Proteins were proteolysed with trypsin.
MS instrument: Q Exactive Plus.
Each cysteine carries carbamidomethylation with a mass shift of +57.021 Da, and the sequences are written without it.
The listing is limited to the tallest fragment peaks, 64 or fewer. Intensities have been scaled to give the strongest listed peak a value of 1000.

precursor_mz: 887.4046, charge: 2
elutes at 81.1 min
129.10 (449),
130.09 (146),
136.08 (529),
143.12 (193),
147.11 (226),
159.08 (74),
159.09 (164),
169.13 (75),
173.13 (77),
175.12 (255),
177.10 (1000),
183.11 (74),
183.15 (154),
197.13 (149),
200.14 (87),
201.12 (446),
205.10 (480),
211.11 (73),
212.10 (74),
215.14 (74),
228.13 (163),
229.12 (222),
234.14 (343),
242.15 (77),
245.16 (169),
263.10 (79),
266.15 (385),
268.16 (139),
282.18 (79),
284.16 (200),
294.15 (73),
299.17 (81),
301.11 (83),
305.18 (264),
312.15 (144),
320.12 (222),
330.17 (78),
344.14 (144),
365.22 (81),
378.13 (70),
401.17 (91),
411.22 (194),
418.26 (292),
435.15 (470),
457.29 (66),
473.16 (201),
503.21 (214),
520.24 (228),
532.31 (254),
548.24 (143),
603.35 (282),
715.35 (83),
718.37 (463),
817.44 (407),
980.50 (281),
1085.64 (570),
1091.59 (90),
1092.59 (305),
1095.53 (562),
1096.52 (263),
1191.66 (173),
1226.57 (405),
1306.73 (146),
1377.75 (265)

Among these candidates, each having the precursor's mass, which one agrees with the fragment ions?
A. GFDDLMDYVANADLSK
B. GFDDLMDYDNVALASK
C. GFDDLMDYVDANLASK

Option C, GFDDLMDYVDANLASK. Counting the matched b and y ions gives 11 for A, 12 for B and 15 for C.

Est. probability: 0.99
Annotation:
- y1-H2O+, 129.10
- y1-NH3+, 130.09
- imm(Y), 136.08
- y1+, 147.11
- AS internal, 159.08
- a2+, 177.10
- NL-CO internal, 200.14
- DL-CO internal, 201.12
- b2+, 205.10
- NL internal, 228.13
- DL internal, 229.12
- y2+, 234.14
- FD internal, 263.10
- ANL internal, 299.17
- DAN internal, 301.11
- y3+, 305.18
- b3+, 320.12
- DDL internal, 344.14
- FDD internal, 378.13
- y4+, 418.26
- b4+, 435.15
- a5+, 520.24
- y5+, 532.31
- b5+, 548.24
- y6+, 603.35
- y7+, 718.37
- y8+, 817.44
- y9+, 980.50
- y10+, 1095.53
- y11+, 1226.57